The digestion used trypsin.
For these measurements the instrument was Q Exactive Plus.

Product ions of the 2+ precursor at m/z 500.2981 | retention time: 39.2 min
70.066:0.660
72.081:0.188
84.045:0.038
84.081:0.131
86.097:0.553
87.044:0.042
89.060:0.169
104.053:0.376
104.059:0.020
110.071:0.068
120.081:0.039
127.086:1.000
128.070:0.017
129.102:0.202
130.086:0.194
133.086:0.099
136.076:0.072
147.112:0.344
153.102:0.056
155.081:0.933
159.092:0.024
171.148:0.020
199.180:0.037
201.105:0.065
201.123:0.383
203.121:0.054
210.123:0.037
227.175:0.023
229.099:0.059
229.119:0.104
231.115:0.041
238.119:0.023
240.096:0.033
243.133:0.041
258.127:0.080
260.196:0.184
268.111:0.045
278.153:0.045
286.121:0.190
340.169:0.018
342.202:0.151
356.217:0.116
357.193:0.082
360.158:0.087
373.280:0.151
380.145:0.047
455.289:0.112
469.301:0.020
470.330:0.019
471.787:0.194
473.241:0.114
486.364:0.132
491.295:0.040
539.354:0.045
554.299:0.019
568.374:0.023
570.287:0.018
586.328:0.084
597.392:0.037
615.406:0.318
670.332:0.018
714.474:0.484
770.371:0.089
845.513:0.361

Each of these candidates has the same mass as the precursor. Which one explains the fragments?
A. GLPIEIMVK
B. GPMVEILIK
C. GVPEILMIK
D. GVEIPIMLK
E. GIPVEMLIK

Answer B: GPMVEILIK.

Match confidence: secure, 99%
Labelled peaks: 147.11 [y1], 260.20 [y2], 373.28 [y3], 486.36 [y4], 615.41 [y5], 714.47 [y6], 845.51 [y7], 471.79 [y8^2], 155.08 [b2], 286.12 [b3], 129.10 [y1-H2O], 130.09 [y1-NH3], 597.39 [y5-H2O], 268.11 [b3-H2O], 127.09 [a2], 258.13 [a3], 491.30 [precursor-H2O^2], 199.18 [IL-CO internal], 201.11 [PM-CO internal], 201.12 [VE-CO internal], 203.12 [MV-CO internal], 227.18 [IL internal], 229.10 [PM internal], 229.12 [VE internal], 231.12 [MV internal], 243.13 [EI internal], 342.20 [VEI internal], 356.22 [EIL internal], 360.16 [MVE internal], 455.29 [VEIL internal], 469.30 [EILI internal], 473.24 [MVEI internal], 70.07 [immonium P], 72.08 [immonium V], 84.05 [immonium E-H2O], 84.08 [immonium K-NH3], 86.10 [immonium L/I], 104.05 [immonium M]